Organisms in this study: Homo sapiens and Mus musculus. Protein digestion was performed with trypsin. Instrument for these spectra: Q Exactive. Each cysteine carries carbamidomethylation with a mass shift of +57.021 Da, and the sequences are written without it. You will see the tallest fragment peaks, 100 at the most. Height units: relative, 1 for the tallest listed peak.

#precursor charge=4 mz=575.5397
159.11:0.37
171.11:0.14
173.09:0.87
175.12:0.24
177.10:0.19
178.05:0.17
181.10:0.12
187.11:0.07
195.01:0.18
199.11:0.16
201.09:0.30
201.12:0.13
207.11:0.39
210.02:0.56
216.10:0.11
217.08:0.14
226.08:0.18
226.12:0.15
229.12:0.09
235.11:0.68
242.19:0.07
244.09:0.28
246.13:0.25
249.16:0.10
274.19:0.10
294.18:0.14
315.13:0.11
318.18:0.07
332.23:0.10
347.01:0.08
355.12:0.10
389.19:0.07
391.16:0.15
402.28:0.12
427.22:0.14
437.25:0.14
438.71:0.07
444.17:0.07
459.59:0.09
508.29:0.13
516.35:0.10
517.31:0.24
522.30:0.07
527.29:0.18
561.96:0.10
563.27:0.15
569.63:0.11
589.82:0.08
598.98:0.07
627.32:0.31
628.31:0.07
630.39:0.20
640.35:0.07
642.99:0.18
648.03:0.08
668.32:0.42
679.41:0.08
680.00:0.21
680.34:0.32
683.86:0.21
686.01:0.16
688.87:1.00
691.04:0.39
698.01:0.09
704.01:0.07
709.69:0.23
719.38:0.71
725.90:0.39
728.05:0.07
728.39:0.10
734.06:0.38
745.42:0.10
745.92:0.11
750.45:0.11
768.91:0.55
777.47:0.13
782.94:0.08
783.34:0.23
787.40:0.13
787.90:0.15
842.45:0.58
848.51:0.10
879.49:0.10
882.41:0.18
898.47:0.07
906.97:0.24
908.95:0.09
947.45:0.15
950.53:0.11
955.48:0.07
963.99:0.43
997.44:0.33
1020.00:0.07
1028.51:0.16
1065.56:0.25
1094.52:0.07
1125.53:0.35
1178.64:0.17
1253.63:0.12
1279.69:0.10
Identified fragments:
- 173.09: b2
- 175.12: y1
- 226.12: b3-H2O
- 274.19: y2
- 315.13: int(AEN)
- 318.18: int(FVA)
- 391.16: int(NEF)
- 437.25: y3
- 444.17: int(AENE)
- 508.29: y4
- 561.96: y14+++
- 563.27: y9++
- 627.32: y10++
- 642.99: y16+++
- 668.32: y5
- 683.86: y11++
- 686.01: y17+++
- 709.69: y18+++
- 719.38: y12++
- 768.91: y13++
- 783.34: y6
- 842.45: y14++
- 882.41: y7
- 906.97: y15++
- 955.48: y16-NH3++
- 963.99: y16++
- 997.44: y8
- 1020.00: y17-NH3++
- 1028.51: y17++
- 1125.53: y9
- 1253.63: y10
Candidate: ATAENEFVALKKDVDCAYVR
Match probability: 99%
Lower-ranked matches: none
Modifications: only the fixed ones
Molecular formula: C100H159N27O33S
Calculated monoisotopic mass: 2298.1314 Da
Mass error: -0.8 ppm
Bonds covered: 18 of 19
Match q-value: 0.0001
Measured neutral mass: 2298.130 Da
Order taken from the database: A1-T2